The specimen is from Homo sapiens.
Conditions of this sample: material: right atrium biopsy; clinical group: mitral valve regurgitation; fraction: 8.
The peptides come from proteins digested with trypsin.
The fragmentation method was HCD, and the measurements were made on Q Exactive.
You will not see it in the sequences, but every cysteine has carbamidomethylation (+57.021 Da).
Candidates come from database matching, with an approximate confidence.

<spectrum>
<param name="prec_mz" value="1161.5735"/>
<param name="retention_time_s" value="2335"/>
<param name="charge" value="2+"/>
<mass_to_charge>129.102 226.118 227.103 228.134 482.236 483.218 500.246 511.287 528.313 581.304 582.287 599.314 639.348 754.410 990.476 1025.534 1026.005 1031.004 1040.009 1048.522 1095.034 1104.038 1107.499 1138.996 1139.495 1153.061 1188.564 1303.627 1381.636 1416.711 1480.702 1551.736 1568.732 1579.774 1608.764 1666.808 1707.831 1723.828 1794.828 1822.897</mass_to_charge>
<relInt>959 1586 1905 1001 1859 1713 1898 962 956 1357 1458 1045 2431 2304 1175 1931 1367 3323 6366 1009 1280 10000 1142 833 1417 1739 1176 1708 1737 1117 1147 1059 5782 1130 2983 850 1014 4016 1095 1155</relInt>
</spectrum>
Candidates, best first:
1. GVNTGAVGSYIYDRDPEGKVQP (99%)
Mods: none
Monoisotopic mass: 2321.1288 Da
Mass error: +1.6 ppm
Intensity explained: 81%
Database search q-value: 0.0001
Source protein: Cysteine-rich protein 2 (CRIP2, P52943)
Species: Homo sapiens
Precursor neutral mass: 2321.132 Da
Order not fixed by the main ion series: G1-A6, Y12-D13, R14-D15, P16-E17, G18-K19
Fragment ions: 129.10 = a2 | 226.12 = y2-18 | 227.10 = y2-17 | 228.13 = VQ internal | 482.24 = b6-18 | 483.22 = b6-17 | 500.25 = b6 | 511.29 = y5-17 | 528.31 = y5 | 581.30 = b7-18 | 582.29 = b7-17 | 599.31 = b7 | 639.35 = y6-18 | 754.41 = y7 | 990.48 = b19(2+) | 1025.53 = y9 | 1031.00 = b20-18(2+) | 1040.01 = b20(2+) | 1095.03 = b21-18(2+) | 1104.04 = b21(2+) | 1153.06 = p-17(2+) | 1303.63 = y11 | 1416.71 = y12 | 1568.73 = b15 | 1579.77 = y13 | 1666.81 = y14 | 1723.83 = y15 | 1794.83 = b17 | 1822.90 = y16